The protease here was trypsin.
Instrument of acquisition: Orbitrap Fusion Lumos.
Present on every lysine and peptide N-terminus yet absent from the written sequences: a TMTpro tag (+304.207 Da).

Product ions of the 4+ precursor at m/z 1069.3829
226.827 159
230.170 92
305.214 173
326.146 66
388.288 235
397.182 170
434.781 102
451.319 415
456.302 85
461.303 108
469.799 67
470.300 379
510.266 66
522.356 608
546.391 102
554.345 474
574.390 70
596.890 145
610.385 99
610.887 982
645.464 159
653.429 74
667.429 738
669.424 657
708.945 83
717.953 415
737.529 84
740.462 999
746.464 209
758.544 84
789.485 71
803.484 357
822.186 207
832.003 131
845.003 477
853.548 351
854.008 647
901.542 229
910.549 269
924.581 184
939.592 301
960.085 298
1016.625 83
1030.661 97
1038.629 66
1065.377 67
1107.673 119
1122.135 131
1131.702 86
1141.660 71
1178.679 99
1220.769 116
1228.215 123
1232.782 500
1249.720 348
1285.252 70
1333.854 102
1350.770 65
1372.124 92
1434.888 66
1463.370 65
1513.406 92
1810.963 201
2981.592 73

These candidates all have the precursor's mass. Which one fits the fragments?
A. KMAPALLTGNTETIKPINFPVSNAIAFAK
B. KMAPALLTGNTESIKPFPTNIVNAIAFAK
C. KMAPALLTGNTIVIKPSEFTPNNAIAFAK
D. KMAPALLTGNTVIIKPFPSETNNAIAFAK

C; KMAPALLTGNTIVIKPSEFTPNNAIAFAK.

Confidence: 0.99
Interpreted peaks: intact tag (305.214); internal-PNN (326.146); internal-PNNA (397.182); b2 2+ (434.781); y1 (451.319); b3 2+ (470.300); internal-PNNAI (510.266); y2 (522.356); internal-IK (546.391); b5 2+ (554.345); b6 2+ (610.887); internal-VIK (645.464); b7 2+ (667.429); y3 (669.424); b8-H2O 2+ (708.945); b8 2+ (717.953); y4 (740.462); b9 2+ (746.464); internal-IVIK (758.544); b10 2+ (803.484); b15 3+ (822.186); b11-H2O 2+ (845.003); y5 (853.548); b11 2+ (854.008); b12-H2O 2+ (901.542); b12 2+ (910.549); y6 (924.581); b3 (939.592); b13 2+ (960.085); b14 2+ (1016.625); y7 (1038.629); b5 (1107.673); y15 2+ (1122.135); y16 2+ (1178.679); b6 (1220.769); y17 2+ (1228.215); b15 2+ (1232.782); y9 (1249.720); b7 (1333.854); y10 (1350.770); b8 (1434.888); b20 2+ (1513.406); y14 (1810.963)